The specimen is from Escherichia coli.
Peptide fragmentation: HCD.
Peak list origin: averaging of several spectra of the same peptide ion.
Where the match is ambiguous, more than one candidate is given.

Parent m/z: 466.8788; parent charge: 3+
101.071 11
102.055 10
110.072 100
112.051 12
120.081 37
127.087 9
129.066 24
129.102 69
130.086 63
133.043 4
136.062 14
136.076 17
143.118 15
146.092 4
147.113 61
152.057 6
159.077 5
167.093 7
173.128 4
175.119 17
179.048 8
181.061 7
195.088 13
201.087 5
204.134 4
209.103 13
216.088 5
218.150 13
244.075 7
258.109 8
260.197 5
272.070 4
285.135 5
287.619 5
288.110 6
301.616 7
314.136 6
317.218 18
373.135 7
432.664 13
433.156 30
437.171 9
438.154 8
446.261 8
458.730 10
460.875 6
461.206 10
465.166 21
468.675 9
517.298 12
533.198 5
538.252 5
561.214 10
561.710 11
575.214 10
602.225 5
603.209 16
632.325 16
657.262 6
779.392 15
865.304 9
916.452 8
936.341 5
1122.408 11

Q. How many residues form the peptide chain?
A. The peptide has 12 residues.

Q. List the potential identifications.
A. QC(cam)GHHFDAEGIK 99%

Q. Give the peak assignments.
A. {"y1": 147.113, "y2": 260.197, "y3": 317.218, "y4": 446.261, "y5": 517.298, "y6": 632.325, "y7": 779.392, "y8": 916.452, "y8(2+)": 458.730, "y1-18": 129.102, "y1-17": 130.086, "b2-17": 272.070, "b4-18": 465.166, "b5-18": 602.225, "b5-17": 603.209, "b5-18(2+)": 301.616, "b7-17": 865.304, "b7-18(2+)": 432.664, "b7-17(2+)": 433.156, "b8-17": 936.341, "b8-17(2+)": 468.675, "b9-17(2+)": 533.198, "b10-17": 1122.408, "b10-18(2+)": 561.214, "b10-17(2+)": 561.710, "a1": 101.071, "parent-18(3+)": 460.875, "parent-17(3+)": 461.206, "GH-28 internal": 167.093, "GH internal": 195.088, "AE internal": 201.087, "AEG internal": 258.109, "HF internal": 285.135, "DAEG internal": 373.135, "immonium E": 102.055, "immonium H": 110.072, "immonium F": 120.081, "immonium C(cam)": 133.043}